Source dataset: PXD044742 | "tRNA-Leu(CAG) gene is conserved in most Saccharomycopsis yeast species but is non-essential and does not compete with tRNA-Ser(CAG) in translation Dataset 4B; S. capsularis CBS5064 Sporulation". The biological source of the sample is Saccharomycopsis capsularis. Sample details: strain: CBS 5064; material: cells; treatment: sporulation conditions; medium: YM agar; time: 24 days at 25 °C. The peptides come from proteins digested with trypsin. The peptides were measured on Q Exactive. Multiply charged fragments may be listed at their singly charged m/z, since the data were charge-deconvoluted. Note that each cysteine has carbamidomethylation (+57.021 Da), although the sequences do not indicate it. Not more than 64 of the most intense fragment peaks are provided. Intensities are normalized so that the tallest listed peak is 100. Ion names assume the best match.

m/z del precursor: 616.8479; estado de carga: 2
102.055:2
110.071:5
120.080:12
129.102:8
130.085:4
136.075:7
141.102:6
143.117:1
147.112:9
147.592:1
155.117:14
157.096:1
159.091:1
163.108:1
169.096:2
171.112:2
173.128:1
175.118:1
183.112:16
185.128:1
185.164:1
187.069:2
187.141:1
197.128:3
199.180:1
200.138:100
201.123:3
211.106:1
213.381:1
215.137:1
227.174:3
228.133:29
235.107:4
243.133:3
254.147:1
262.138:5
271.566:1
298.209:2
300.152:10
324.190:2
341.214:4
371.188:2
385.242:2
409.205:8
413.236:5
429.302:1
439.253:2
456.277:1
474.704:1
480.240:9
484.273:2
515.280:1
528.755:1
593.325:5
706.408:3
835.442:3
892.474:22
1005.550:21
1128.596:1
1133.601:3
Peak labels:
y1: 147.112
y2: 262.138
y3: 409.205
y4: 480.240
y5: 593.325
y6: 706.408
y7: 835.442
y8: 892.474
y9: 1005.550
b2: 228.133
b3: 341.214
y1-H2O: 129.102
y1-NH3: 130.085
b2-NH3: 211.106
b3-NH3: 324.190
a2: 200.138
int(IG-CO): 143.117
int(IG): 171.112
int(LA): 185.128
int(GE): 187.069
int(II-CO): 199.180
int(EL-CO): 215.137
int(II): 227.174
int(EL): 243.133
int(LLA): 298.209
int(IGE): 300.152
int(IIGE): 413.236
immonium E: 102.055
immonium F: 120.080
Candidate: NIIGELLAFDK
Confidence: near certain
Modified residues: none; Formula: C57H93N13O17; Calculated mass: 1231.6812 Da; Explained intensity: 75%; From protein: Sm protein B (DASC09_030420, A0AAV5QM71); Position in protein: 27-37; Observed mass: 1231.681 Da